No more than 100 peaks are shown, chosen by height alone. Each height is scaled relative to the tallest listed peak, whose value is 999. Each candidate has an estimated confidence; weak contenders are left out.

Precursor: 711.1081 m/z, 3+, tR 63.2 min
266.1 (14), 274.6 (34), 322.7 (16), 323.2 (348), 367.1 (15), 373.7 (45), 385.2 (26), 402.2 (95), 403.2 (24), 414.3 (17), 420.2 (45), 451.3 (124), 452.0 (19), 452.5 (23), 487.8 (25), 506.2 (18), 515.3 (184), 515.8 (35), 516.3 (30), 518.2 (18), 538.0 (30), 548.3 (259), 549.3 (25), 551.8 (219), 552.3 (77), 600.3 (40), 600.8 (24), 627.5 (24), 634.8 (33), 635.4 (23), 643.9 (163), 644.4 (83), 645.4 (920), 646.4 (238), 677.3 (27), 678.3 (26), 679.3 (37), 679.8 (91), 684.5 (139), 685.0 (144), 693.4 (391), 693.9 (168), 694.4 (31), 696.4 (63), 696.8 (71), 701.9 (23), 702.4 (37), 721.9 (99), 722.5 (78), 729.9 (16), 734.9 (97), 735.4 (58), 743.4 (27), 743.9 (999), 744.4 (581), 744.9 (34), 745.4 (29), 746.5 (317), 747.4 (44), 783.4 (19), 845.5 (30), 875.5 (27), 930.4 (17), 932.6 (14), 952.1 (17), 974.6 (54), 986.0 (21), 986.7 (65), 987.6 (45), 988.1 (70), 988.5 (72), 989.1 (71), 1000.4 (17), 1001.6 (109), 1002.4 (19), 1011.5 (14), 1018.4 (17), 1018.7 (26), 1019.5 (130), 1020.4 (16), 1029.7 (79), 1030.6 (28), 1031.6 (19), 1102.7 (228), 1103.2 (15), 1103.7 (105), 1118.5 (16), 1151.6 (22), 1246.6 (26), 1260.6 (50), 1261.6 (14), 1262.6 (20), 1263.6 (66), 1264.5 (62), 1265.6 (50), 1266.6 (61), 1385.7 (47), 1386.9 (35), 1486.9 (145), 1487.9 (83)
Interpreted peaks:
- 323.2: y3++
- 373.7: y4++
- 451.3: y1
- 487.8: b6++
- 515.3: y7++
- 548.3: y2
- 549.3: y2 iso1
- 551.8: b8++
- 600.3: b9++
- 627.5: y3-H2O
- 643.9: b10++
- 645.4: y3
- 646.4: y3 iso1
- 684.5: b11-H2O++
- 693.4: b11++
- 734.9: b12-H2O++
- 743.9: b12++
- 746.5: y4
- 747.4: y4 iso1
- 845.5: y5
- 875.5: b5
- 932.6: y6
- 974.6: b6
- 1029.7: y7
- 1030.6: y7 iso1
- 1102.7: b8
- 1486.9: b12
- 1487.9: b12 iso1
Assignment: (+304.21)-RLTTVVGAPSVTPPK(+304.21) (confidence 99%)
Modified residues: a TMTpro tag on the N-terminus and a TMTpro tag on K15; Theoretical neutral mass: 2130.3022 Da; Intensity explained: 59%; Cleavages seen: 9 of 14; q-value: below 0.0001; Protein: Neutral metalloproteinase (KY5_2644, A0A291Q7R8); Order not shown by the fragments: R1-V5, G7-A8

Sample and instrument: The sample analysed here came from Streptomyces formicae. Recorded for this sample: material: whole-cell biomass; medium: SFM agar; time: 5 days growth. Digestion protease: trypsin. How were the spectra acquired? On Orbitrap Eclipse, using CID. MS2 resolution: low (0.5 m/z tolerance).